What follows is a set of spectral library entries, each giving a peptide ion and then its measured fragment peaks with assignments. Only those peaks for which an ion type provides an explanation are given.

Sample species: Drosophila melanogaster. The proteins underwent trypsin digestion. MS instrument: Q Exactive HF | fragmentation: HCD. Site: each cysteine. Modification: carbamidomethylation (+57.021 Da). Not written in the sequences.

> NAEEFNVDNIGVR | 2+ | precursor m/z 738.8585
102.056/0.43 imm. E; 120.081/0.15 imm. F; 158.093/0.80 a2;
169.061/0.13 b2-NH3; 175.119/0.84 y1; 186.089/0.97 b2;
241.082/0.36 int. EE-H2O; 259.093/0.79 int. EE; 298.103/0.25 b3-NH3;
315.132/0.58 b3; 331.210/0.38 y3; 444.176/0.15 b4;
558.334/0.70 y5; 673.365/1.00 y6; 772.437/0.52 y7;
886.475/0.88 y8; 1033.542/1.00 y9; 1162.585/0.68 y10;
1291.629/0.38 y11
Confidence: 0.99

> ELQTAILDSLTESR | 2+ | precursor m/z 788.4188
175.119/0.14 y1; 215.139/0.35 a2; 225.124/0.14 b2-H2O;
243.134/0.25 b2; 262.151/0.15 y2; 353.182/0.18 b3-H2O;
371.192/0.11 b3; 454.232/0.12 b4-H2O; 492.238/0.14 y4;
525.263/0.15 b5-H2O; 543.276/0.09 b5; 638.352/0.08 b6-H2O;
658.347/0.12 y12-H2O++; 692.359/0.49 y6; 807.384/0.49 y7;
920.469/1.00 y8; 1033.553/0.85 y9; 1104.593/0.43 y10;
1205.638/0.51 y11; 1333.698/0.10 y12
Confidence: 0.99

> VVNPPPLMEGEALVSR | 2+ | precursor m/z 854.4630
171.149/0.15 a2; 175.119/0.07 y1; 183.150/0.07 int. PL-CO;
195.113/0.08 int. PP; 199.145/0.13 b2; 211.145/0.04 int. PL;
313.188/0.09 b3; 601.318/0.15 y11++; 649.845/1.00 y12++;
698.371/0.80 y13++; 731.407/0.11 y7; 860.444/0.11 y8;
991.491/0.12 y9; 1104.568/0.10 y10; 1201.629/0.46 y11;
1298.681/0.56 y12; 1395.732/0.34 y13
Confidence: 0.99

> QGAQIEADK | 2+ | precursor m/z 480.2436
84.045/0.29 imm. E-H2O; 84.082/0.53 imm. K-NH3; 86.097/0.34 imm. L/I;
101.071/0.39 a1; 129.103/1.00 y1-H2O; 130.087/0.39 y1-NH3;
147.113/0.92 y1; 200.103/0.15 int. AQ; 240.098/0.17 b3-NH3;
257.125/0.40 b3; 262.136/0.31 y2; 368.156/0.36 b4-NH3;
444.208/0.20 y4-H2O; 462.219/0.47 y4; 471.239/0.84 parent-H2O++;
575.304/0.36 y5; 609.299/0.16 b6-H2O; 686.336/0.35 y6-NH3;
795.364/0.16 b8-H2O
Confidence: 0.99

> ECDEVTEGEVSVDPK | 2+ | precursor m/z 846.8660
129.103/0.17 y1-H2O; 147.113/0.11 y1; 226.154/0.14 y2-H2O;
244.166/1.00 y2; 245.077/0.63 int. DE; 272.070/0.25 b2-H2O;
290.080/0.19 b2; 344.146/0.14 int. DEV; 359.193/0.18 y3;
387.097/0.59 b3-H2O; 405.108/0.19 b3; 417.162/0.07 int. TEGE;
516.141/0.27 b4-H2O; 534.148/0.16 b4; 545.293/0.27 y5;
615.209/0.08 b5-H2O; 644.358/0.12 y6; 830.429/0.37 y8;
959.468/0.21 y9; 1060.516/0.62 y10; 1159.586/0.18 y11;
1403.644/0.09 y13
Confidence: 0.99